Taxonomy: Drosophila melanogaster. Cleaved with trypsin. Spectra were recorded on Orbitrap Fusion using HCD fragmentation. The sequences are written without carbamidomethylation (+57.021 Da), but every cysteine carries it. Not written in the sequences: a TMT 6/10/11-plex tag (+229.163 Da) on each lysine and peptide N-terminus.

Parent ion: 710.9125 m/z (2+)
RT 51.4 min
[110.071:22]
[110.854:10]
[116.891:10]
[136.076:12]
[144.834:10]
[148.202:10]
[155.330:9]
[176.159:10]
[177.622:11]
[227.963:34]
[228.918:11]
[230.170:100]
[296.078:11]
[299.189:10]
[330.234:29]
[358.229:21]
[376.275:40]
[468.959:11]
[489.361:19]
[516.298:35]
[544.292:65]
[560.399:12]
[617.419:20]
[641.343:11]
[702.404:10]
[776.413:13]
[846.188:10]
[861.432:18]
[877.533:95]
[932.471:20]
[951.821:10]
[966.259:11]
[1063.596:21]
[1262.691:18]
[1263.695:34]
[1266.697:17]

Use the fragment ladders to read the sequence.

Precursor m/z 710.9125, charge 2+, neutral mass 1419.810 Da.

Beginning at water plus a proton (19.018), read the y ions from the C-terminus:
y1 376.275: +357.257 = K(+229.16)
y2 489.361: +113.086 = L/I
y3 560.399: +71.038 = A
y4 617.419: +57.020 = G
y6 877.533: +260.114 = tentatively L/I + M(+15.99), or P + Y, order unknown
y? 1063.596: +186.063 = tentatively W, or A + D, or E + G, order unknown
The gap from the last y ion to the whole peptide (MH+) is 357.22, which corresponds to Q with the terminal +229.16

The b ions, taken from the N-terminus, build up from a proton (1.007):
b1 358.229: +357.222 = Q with the terminal +229.16
b? 544.292: +186.063 = tentatively W, or A + D, or E + G, order unknown
b? 641.343: +97.051 = P
b? 861.432: +220.089 = tentatively G + Y, order unknown
b? 932.471: +71.039 = A
Gap between the last b ion and the whole peptide (MH+, less water): 470.34 = tentatively K(+229.16) + L/I, order unknown

Between the cleavages of b 641.343 and y 617.419, by the precursor mass: 163.06 = Y

What the steps support is Q<186.063>PYGALK; they leave the rest open. I and L are not distinguished.

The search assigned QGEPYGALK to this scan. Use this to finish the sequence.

186.063: GE, 186.064 by calculation
The whole peptide comes to 1419.813 Da, against 1419.810 measured.

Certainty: confident, 99%
Interpreted peaks: imm. Y 136.08 | cleaved tag 230.17 | a1 330.23 | b1 358.23 | y1 376.28 | y2 489.36 | a3 516.30 | b3 544.29 | y3 560.40 | y4 617.42 | b4 641.34 | prec-NH3++ 702.40 | b6 861.43 | y6 877.53 | b7 932.47 | y8 1063.60